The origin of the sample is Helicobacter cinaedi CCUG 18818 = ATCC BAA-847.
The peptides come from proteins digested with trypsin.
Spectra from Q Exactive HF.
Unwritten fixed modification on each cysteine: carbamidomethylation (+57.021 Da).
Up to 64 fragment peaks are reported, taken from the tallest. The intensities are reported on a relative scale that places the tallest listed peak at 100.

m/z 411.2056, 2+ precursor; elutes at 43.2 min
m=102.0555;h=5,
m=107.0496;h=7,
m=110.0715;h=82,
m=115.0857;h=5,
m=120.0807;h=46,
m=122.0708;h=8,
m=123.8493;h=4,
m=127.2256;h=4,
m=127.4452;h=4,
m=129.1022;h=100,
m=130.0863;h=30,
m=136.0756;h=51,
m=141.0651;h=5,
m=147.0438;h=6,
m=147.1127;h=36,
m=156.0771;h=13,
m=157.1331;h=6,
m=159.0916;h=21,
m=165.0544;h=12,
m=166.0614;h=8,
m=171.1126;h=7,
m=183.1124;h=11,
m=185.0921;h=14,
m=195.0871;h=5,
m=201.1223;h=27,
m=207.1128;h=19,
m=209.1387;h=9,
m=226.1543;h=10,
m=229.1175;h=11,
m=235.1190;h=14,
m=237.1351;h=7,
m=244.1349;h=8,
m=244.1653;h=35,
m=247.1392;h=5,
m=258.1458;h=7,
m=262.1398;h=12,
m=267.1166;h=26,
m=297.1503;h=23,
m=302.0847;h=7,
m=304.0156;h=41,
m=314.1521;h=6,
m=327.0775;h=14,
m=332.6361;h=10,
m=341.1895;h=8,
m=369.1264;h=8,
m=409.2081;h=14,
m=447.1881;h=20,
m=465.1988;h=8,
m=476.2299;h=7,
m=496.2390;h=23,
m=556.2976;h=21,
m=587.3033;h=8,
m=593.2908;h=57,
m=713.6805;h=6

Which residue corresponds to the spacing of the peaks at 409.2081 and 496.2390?
The peaks are 87.0309 apart, matching serine (S) with residue mass 87.0320.

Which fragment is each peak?
147.1127 y1 +K, 262.1398 y2 +D, 409.2081 y3 +F, 496.2390 y4 +S, 593.2908 y5 +P, 297.1503 y5^2, 229.1175 b2 +ID, 129.1022 y1-18, 130.0863 y1-17, 201.1223 a2, 447.1881 int(DPSF), 120.0807 imm F

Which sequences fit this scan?
IDPSFDK
Posterior probability: 99%